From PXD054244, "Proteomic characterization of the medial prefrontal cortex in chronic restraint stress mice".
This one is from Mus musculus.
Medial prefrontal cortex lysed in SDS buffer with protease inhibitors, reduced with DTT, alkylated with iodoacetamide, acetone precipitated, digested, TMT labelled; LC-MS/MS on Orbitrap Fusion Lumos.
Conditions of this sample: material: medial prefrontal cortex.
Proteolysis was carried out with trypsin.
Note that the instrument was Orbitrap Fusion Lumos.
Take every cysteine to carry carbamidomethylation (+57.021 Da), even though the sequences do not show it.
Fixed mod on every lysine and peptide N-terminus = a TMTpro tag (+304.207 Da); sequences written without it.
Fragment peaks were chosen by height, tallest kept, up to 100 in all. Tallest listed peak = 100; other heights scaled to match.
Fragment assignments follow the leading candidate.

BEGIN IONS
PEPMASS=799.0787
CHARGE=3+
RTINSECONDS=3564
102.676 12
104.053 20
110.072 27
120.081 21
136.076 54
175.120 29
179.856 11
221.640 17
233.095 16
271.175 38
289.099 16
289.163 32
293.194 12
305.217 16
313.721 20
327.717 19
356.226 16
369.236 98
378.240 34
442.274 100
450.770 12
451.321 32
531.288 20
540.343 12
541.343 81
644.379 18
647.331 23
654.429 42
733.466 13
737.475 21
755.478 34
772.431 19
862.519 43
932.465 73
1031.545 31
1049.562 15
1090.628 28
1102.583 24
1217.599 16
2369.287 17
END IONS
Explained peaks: {"imm M": 104.05, "imm H": 110.07, "imm Y": 136.08, "y1": 175.12, "b1^2+": 221.64, "b2^2+": 271.18, "internal CQ": 289.10, "y2": 289.16, "intact tag": 305.22, "b3^2+": 327.72, "b4-H2O^2+": 369.24, "b4^2+": 378.24, "b1": 442.27, "b5-H2O^2+": 450.77, "y4": 531.29, "b2": 541.34, "y5": 644.38, "b8^2+": 647.33, "b3": 654.43, "b4-H2O": 737.48, "b4": 755.48, "y6": 772.43, "y7": 932.47, "y8": 1031.55, "b6": 1049.56, "y9": 1102.58, "y10": 1217.60}
Best hit: HVLTYMEDAVCQLLENR
Reliability: 99%
Could also be: nothing close
PTMs: only the fixed ones
Chemical formula: C97[13C]7H168N26[15N]2O32S2
Precursor mass error: +6.1 ppm
Bonds covered: 14 of 16
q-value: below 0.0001
Order taken from the database: Y5-M6, L14-E15